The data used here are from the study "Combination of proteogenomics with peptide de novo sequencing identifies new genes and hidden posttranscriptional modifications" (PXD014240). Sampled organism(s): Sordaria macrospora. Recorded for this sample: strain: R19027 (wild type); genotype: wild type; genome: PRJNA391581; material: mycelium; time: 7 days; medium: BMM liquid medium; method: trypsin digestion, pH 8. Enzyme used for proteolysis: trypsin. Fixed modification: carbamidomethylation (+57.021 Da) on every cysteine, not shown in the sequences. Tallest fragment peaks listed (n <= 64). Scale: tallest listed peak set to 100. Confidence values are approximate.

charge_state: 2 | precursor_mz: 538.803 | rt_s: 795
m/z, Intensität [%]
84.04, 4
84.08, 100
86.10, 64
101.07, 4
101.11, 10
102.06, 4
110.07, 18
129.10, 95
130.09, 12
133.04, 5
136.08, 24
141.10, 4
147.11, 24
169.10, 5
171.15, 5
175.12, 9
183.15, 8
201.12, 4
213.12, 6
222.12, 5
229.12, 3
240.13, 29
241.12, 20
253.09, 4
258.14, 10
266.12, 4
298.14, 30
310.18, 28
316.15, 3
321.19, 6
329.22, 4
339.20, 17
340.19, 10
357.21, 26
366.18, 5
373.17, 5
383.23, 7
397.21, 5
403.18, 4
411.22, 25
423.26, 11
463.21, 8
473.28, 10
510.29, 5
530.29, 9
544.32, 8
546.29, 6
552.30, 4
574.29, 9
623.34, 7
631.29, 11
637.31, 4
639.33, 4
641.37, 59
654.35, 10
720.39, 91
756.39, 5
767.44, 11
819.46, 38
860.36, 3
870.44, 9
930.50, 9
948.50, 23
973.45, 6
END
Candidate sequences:
1. KEVPAEIYK, probability 0.99
Modifications: none | Molecular formula: C50H81N11O15 | Calculated monoisotopic mass: 1075.5914 Da | Explained intensity: 77% | Backbone bonds with an ion: 8 of 8 | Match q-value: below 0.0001 | Species: Sordaria macrospora | Residues the ladder does not order: none
Matched peaks: y1+ = 147.11, y2+ = 310.18, y3+ = 423.26, y4+ = 552.30, y5+ = 623.34, y6+ = 720.39, y7+ = 819.46, y8+ = 948.50, b2+ = 258.14, b3+ = 357.21, b6+ = 654.35, b7+ = 767.44, b8+ = 930.50, y1-H2O+ = 129.10, y1-NH3+ = 130.09, b2-H2O+ = 240.13, b2-NH3+ = 241.12, b3-H2O+ = 339.20, b3-NH3+ = 340.19, b6-NH3+ = 637.31, a1+ = 101.11, a3+ = 329.22, prec-NH3++ = 530.29, int. PA-CO = 141.10, int. PA = 169.10, int. PAE = 298.14, int. EVPA = 397.21, int. PAEI = 411.22, int. PAEIY = 574.29, imm. E-H2O = 84.04, imm. K-NH3 = 84.08, imm. L/I = 86.10, imm. E = 102.06, imm. Y = 136.08
Likely also present: IDHAGHINDPAAQVR (3+, m/z 538.61): y1+ = 175.12, b2+ = 229.12, b3+ = 366.18, y4+ = 473.28, y5+ = 544.32, b6+ = 631.29, y6+ = 641.37, y7+ = 756.39, y8+ = 870.44, b9+ = 973.45